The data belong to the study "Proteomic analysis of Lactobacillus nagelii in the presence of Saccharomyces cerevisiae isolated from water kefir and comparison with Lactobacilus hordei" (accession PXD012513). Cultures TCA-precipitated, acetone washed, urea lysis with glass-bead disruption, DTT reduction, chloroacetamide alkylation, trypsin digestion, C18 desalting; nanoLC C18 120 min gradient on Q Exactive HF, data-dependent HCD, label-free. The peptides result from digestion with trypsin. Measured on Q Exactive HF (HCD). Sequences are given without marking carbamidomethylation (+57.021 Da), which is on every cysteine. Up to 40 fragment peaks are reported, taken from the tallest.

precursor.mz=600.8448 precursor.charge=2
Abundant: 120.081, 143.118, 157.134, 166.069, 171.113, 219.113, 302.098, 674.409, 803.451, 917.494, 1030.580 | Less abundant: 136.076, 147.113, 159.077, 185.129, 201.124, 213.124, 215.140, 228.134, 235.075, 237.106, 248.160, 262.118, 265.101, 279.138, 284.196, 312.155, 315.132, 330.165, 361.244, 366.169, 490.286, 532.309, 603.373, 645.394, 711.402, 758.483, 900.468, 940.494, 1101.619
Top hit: VAINEALELTK 0.99
Modified residues: none | Calculated monoisotopic mass: 1199.6762 Da | Mass error: -0.9 ppm | Cleavages seen: 10 of 10 | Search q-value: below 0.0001 | Source protein: Transcription antitermination protein NusB (nusB, A0A3S6QPG4) | Location: 102-112 | Organism: Liquorilactobacillus hordei | Measured neutral mass: 1199.675 Da
What each peak is: 143.118 a2, 147.113 y1, 157.134 AI-CO internal, 171.113 b2, 185.129 AI internal, 215.140 LT internal, 228.134 IN internal, 248.160 y2, 284.196 b3, 315.132 NEA internal, 361.244 y3, 490.286 y4, 603.373 y5, 674.409 y6, 711.402 b7, 803.451 y7, 900.468 y8-NH3, 917.494 y8, 1030.580 y9, 1101.619 y10